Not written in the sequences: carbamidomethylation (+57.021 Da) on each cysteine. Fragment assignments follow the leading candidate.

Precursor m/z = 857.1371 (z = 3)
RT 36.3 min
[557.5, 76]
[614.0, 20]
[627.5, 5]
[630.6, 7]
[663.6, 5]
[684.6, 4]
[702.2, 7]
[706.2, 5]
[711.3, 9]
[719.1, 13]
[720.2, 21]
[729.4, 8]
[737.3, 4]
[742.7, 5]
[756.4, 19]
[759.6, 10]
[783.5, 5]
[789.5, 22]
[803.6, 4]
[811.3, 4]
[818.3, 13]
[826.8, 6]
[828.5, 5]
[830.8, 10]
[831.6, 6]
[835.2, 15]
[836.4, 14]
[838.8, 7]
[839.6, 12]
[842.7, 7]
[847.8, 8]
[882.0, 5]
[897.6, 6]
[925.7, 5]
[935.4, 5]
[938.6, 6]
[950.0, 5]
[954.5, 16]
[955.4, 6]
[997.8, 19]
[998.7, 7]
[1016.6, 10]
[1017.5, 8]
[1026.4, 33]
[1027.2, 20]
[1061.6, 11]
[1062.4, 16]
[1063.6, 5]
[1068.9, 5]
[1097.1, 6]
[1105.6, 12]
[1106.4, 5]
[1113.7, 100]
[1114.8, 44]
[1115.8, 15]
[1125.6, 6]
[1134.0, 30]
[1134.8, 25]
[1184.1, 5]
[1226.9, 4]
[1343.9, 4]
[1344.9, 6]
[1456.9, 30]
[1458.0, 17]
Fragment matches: 557.5 (y10++), 614.0 (y11++), 630.6 (y5), 719.1 (y13++), 720.2 (b16-H2O++ or b9), 756.4 (y23+++), 759.6 (y6), 789.5 (b10-H2O or y24+++), 818.3 (y15++), 830.8 (y7), 831.6 (y7 13C), 925.7 (y17++), 935.4 (b11), 954.5 (y18++), 997.8 (y19++), 1016.6 (y9), 1017.5 (y9 13C), 1026.4 (y20++), 1061.6 (y21++), 1105.6 (y22++ or a13), 1113.7 (y10), 1114.8 (y10 13C), 1134.0 (y23++), 1226.9 (y11), 1343.9 (b15), 1456.9 (b16), 1458.0 (b16 13C)
Candidates, best first:
1) GFVGSAGSGSKPTPLLPGEAETILKR (confidence 99%)
Mods: none | Chemical formula: C114H189N31O36 | Calculated mass: 2568.3912 Da | Mass error: -0.7 ppm | Share of listed intensity explained: 66% | Bond coverage: 14 of 25 | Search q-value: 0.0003 | Termini: one end was not made by the enzyme

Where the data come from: The sample originates from Bacillus subtilis subsp. subtilis str. 168. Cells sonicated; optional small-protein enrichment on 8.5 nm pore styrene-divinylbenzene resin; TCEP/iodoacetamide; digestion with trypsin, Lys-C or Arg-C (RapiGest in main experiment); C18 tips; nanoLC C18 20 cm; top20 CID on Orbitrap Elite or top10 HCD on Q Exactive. Sample conditions: strain: 168 trp+; material: cells (intracellular proteins); extract: Arg-C digest; method: LTQ Orbitrap Elite, CID. Enzymatic digestion was performed using trypsin. The technique used to fragment the peptides was CID. Fragment masses are of low resolution, good to about 0.5 m/z.